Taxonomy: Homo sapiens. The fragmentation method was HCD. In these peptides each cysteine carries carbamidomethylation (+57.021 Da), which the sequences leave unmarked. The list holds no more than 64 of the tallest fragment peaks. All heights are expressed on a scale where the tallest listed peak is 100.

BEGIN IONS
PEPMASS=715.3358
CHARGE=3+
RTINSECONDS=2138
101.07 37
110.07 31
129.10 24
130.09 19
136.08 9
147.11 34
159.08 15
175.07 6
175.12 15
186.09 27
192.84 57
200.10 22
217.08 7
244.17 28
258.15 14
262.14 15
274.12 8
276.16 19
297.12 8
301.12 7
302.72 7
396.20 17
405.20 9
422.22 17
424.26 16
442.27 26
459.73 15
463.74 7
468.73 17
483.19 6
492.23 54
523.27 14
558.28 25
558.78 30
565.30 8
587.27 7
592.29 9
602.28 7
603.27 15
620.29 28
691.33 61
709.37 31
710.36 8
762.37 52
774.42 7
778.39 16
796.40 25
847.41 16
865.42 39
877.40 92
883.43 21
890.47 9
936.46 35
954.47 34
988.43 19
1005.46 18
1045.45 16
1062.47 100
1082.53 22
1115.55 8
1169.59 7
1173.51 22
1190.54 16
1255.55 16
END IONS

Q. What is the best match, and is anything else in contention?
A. GNLHTSVSSAQGQDAAQSEEK, almost certain

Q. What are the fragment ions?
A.
imm Q: 101.07
imm H: 110.07
y1-H2O: 129.10
y1-NH3: 130.09
y1: 147.11
internal-SA: 159.08
internal-SS: 175.07
internal-QG: 186.09
internal-AQ: 200.10
internal-SE: 217.08
y2-H2O: 258.15
y2: 276.16
internal-GQD: 301.12
y3: 405.20
b4: 422.22
b10-H2O^2: 468.73
y4: 492.23
b5: 523.27
b6-H2O: 592.29
y5-H2O: 602.28
y5-NH3: 603.27
y5: 620.29
y6: 691.33
b7: 709.37
y7: 762.37
b8-H2O: 778.39
b8: 796.40
b9-H2O: 865.42
y8: 877.40
b9: 883.43
b10-H2O: 936.46
b10: 954.47
y9-NH3: 988.43
y9: 1005.46
y10-NH3: 1045.45
y10: 1062.47
b11: 1082.53
y11-NH3: 1173.51
y11: 1190.54

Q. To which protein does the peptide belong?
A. Cornulin (CRNN, Q9UBG3), residues 458 to 478.

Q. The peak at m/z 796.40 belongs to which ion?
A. m/z: 796.40 | Ion: b8 | Description: the first 8 residues (GNLHTSVS), charge 1+

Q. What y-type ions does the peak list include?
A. y1, y2, y3, y4, y5, y6, y7, y8, y9, y10 and y11.